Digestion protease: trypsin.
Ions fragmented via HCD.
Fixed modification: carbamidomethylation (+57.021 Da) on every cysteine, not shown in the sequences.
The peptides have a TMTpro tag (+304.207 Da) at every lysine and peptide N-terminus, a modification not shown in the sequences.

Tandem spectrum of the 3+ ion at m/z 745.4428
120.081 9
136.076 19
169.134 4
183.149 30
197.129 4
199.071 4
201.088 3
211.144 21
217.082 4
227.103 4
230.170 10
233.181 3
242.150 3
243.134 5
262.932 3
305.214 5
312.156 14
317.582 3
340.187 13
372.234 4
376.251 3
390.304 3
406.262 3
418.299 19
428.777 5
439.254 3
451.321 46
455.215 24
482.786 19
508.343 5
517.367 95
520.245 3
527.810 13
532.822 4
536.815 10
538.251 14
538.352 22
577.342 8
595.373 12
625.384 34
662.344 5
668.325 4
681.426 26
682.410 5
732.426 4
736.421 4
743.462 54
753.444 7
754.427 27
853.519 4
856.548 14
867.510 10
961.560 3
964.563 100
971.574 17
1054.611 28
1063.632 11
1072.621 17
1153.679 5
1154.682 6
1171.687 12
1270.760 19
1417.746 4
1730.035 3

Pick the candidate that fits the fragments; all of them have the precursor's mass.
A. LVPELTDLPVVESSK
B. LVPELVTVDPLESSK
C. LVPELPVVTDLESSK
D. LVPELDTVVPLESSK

LVPELDTVVPLESSK (D).

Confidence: almost certain
Explained peaks:
- 964.563: y6
- 517.367: b2
- 743.462: b4
- 451.321: y1
- 625.384: y3
- 183.149: int PL-CO
- 1054.611: b7-H2O
- 754.427: y4
- 455.215: int PELD
- 538.352: y2
- 211.144: int PL
- 482.786: y6++
- 1270.760: b9
- 418.299: b1
- 1072.621: b7
- 971.574: b6
- 856.548: b5
- 340.187: int PEL
- 1171.687: b8
- 1063.632: y7
- 867.510: y5
- 1154.682: b8-H2O iso1
- 1153.679: b8-H2O
- 243.134: int EL
- 305.214: intact tag
- 199.071: int DT-H2O
- 227.103: int PE
- 217.082: int DT
- 736.421: y4-H2O
- 169.134: int VP-CO
- 197.129: int VP
- 390.304: a1
- 439.254: int VPEL